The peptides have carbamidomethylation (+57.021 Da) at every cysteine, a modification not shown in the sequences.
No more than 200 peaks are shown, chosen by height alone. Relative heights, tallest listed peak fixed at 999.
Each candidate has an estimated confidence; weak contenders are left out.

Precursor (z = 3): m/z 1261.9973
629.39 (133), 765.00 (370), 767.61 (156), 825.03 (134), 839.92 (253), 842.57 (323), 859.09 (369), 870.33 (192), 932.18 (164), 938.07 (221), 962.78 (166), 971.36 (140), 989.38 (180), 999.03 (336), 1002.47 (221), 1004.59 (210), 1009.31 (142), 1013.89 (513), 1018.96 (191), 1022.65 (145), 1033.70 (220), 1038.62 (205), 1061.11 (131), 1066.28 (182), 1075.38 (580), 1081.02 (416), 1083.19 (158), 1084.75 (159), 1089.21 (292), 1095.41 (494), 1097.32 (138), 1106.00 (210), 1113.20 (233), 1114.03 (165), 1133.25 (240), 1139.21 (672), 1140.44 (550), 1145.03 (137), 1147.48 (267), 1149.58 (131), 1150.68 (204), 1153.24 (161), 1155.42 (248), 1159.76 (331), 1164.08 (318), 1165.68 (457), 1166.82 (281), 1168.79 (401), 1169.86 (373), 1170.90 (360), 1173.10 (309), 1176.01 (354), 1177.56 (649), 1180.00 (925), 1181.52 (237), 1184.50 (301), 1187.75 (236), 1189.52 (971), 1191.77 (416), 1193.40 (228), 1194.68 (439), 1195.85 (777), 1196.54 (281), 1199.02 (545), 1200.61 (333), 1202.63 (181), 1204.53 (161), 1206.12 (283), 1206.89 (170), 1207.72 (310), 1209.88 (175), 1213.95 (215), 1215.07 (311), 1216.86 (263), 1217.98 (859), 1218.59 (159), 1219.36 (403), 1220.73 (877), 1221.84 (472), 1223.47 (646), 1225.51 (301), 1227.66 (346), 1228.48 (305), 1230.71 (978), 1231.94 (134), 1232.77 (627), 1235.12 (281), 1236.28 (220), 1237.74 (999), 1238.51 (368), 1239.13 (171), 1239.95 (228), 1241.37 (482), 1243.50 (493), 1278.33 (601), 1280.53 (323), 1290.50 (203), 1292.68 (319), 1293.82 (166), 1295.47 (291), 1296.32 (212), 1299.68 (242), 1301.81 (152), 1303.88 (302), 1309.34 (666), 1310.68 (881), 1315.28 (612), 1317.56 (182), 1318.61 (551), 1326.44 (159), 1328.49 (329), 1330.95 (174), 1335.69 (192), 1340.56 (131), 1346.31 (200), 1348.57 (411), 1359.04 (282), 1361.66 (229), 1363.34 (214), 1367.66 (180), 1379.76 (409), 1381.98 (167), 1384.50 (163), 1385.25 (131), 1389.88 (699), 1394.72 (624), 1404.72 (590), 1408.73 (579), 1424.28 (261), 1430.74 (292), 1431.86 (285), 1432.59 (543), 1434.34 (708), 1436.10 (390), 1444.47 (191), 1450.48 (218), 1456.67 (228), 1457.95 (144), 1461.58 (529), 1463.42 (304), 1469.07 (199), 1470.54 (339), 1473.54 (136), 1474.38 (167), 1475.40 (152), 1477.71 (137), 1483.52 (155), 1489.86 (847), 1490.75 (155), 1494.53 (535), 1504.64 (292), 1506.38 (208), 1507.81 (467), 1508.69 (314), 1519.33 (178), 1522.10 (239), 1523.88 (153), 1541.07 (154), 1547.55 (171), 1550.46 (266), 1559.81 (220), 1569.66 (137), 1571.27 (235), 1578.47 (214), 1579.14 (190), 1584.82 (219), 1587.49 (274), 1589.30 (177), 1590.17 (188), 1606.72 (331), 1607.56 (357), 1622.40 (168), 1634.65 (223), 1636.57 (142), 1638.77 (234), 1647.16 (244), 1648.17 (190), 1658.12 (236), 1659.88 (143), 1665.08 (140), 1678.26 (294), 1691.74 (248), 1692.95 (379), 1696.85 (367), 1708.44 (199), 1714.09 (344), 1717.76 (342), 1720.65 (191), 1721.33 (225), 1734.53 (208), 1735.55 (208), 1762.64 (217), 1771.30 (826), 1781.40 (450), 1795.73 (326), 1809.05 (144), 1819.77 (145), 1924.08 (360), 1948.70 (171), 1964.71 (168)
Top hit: KPSPEELDQGIDPNSPLFQAILDNPVVQLGLTNPK
ID confidence: 90%
Molecular formula: C169H271N43O55 | Calculated mass: 3782.9731 Da | Intensity explained: 11% | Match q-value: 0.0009
Matched peaks:
| m/z | ion |
|---|---|
| 629.39 | y6 |
| 870.33 | y8 |
| 1165.68 | y11 |
| 1394.72 | y13 |
| 1507.81 | y14 |
| 1089.21 | y20(2+) |
| 1189.52 | y22(2+) |
| 1194.68 | b11 |
| 1139.21 | b21(2+) |
| 1195.85 | b22(2+) |
| 1457.95 | b27(2+) |
| 1522.10 | b28(2+) |
| 1578.47 | b29(2+) |
| 1606.72 | b30(2+) |
| 1714.09 | b32(2+) |
| 1166.82 | y11 isotope |
| 1508.69 | y14 isotope |

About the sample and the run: The enzyme used for digestion was trypsin. The technique used to fragment the peptides was CID. MS2 resolution: low (0.5 m/z tolerance).